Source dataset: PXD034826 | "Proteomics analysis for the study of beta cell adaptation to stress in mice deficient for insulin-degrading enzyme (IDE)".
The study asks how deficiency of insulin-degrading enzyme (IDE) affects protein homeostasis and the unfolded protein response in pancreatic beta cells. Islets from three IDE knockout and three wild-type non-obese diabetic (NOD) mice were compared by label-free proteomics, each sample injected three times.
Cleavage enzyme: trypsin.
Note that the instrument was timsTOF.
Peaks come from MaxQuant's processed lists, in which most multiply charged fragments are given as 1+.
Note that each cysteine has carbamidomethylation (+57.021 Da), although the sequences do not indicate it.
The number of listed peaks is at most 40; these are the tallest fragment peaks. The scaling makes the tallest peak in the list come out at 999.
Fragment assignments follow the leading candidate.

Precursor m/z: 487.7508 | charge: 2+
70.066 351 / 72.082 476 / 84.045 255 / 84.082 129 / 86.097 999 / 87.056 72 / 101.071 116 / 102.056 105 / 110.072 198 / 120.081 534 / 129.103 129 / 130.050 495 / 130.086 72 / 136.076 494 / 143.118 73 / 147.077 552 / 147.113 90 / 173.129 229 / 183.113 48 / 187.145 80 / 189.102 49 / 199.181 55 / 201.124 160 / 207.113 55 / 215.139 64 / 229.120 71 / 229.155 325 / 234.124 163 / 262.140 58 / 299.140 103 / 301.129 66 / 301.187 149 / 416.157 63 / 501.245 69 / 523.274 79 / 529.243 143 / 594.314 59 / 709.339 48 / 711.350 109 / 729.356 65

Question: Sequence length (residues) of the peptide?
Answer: A total of 8 residues.

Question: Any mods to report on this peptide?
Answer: No, nothing to report.

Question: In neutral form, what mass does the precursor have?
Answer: Taking the proton mass 1.00728 off the m/z and then multiplying by 2 gives 973.487 Da.

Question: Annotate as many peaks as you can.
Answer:
- y(1), 147.077
- b(2), 229.120
- b(4), 529.243
- b(6), 729.356
- y(1)-NH3, 130.050
- b(6)-H2O, 711.350
- a(2), 201.124
- a(4), 501.245
- internal YH, 301.129
- internal DYH, 416.157
- imm. V, 72.082
- imm. Q-NH3, 84.045
- imm. L/I, 86.097
- imm. Q, 101.071
- imm. H, 110.072
- imm. Y, 136.076

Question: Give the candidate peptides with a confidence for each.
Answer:
1. LDYHISVQ | 95%